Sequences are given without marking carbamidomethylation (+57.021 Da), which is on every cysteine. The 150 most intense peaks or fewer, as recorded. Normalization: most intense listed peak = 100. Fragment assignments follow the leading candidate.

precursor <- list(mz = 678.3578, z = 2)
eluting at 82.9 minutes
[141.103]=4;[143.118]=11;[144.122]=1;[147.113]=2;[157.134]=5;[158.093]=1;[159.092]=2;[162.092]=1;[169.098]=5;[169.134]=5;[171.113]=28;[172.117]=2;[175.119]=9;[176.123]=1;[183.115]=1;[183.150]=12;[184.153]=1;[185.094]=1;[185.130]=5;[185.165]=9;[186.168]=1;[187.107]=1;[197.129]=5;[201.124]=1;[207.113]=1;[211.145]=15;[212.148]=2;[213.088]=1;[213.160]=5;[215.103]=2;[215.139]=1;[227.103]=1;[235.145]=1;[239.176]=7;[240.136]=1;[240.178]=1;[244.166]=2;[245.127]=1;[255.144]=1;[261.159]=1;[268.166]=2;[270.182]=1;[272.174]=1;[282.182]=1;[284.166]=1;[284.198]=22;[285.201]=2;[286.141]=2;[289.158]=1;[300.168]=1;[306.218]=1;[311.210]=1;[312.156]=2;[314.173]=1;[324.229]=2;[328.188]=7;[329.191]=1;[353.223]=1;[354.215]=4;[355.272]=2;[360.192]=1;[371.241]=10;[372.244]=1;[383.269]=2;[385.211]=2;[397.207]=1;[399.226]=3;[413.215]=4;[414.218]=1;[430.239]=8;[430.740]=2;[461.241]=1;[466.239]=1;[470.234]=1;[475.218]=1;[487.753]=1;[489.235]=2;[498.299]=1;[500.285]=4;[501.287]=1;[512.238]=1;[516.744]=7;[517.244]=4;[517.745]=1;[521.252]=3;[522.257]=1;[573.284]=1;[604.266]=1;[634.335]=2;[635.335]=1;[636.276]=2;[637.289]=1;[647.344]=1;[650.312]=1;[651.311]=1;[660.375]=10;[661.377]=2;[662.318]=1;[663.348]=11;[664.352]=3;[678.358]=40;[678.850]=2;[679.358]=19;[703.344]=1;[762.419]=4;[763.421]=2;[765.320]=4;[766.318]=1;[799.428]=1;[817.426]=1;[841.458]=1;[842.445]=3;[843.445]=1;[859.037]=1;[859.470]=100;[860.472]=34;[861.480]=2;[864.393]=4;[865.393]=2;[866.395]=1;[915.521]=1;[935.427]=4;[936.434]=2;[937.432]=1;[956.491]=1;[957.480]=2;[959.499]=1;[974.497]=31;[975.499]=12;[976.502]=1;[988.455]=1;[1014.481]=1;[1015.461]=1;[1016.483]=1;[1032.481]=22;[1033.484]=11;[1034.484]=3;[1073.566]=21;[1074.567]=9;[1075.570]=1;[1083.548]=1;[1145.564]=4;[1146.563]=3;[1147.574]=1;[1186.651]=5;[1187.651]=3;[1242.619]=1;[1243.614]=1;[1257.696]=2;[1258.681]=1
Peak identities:
- 175.119: y1
- 521.252: y4
- 636.276: y5
- 765.320: y6
- 864.393: y7
- 935.427: y8
- 1032.481: y9
- 516.744: y9(2+)
- 1145.564: y10
- 573.284: y10(2+)
- 1242.619: y11
- 211.145: b2
- 324.229: b3
- 158.093: y1-NH3
- 1015.461: y9-NH3
- 306.218: b3-H2O
- 183.150: a2
- 678.358: precursor(2+)
- 176.123: y1+i
- 184.153: a2+i
- 212.148: b2+i
- 517.244: y9(2+)+i
- 517.745: y9(2+)+2i
- 522.257: y4+i
- 766.318: y6+i
- 865.393: y7+i
- 866.395: y7+2i
- 936.434: y8+i
- 937.432: y8+2i
- 1033.484: y9+i
- 1034.484: y9+2i
- 1146.563: y10+i
- 1147.574: y10+2i
- 1243.614: y11+i
Interpretation: LPLPAVEDTMNR, high, 90%
PTMs: none
Chemical formula: C58H98N16O19S
Calculated mass: 1354.6915 Da
Mass error: +7.0 ppm
Share of listed intensity explained: 25%
Bond coverage: 9 of 11
Measured neutral mass: 1354.701 Da
Stretches of unproven order: T9-N11

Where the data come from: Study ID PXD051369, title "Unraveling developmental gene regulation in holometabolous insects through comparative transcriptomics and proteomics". Organism: Bombyx mori. Sample details: material: whole animal; time: pupa, day 3 post-pupation; stage: pupa. Protease: trypsin. Instrument used: Orbitrap Exploris 480. Fragmentation used: HCD.